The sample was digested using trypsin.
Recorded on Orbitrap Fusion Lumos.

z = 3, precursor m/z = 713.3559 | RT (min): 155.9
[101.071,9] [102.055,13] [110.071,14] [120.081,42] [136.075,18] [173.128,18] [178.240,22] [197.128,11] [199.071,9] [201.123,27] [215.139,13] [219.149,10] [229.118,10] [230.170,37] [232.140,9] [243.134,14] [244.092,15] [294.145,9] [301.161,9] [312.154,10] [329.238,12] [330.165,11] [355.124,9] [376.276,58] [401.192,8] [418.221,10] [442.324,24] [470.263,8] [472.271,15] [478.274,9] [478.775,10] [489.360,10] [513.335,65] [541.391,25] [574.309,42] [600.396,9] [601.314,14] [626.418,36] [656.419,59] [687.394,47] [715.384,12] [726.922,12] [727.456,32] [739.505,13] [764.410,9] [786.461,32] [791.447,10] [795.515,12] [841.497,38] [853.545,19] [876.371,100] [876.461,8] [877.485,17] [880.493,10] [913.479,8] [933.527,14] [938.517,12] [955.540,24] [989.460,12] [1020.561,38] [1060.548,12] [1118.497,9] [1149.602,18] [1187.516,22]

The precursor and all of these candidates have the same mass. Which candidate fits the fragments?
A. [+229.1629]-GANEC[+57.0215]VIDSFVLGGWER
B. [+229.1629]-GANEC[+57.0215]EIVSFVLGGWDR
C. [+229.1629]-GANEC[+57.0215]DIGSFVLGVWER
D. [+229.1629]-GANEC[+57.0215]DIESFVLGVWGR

The peptide is [+229.1629]-GANEC[+57.0215]DIESFVLGVWGR (D).

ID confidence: near certain, 99%
Identified fragments:
mz,ion
232.140,y2
418.221,y3
574.309,y5
687.394,y6
786.461,y7
933.527,y8
1020.561,y9
1149.602,y10
472.271,b3
601.314,b4
876.371,b6
989.460,b7
1118.497,b8
401.192,y3-NH3
1187.516,b9-H2O
312.154,int IES-H2O
330.165,int IES
102.055,immonium E
120.081,immonium F
230.170,tag ion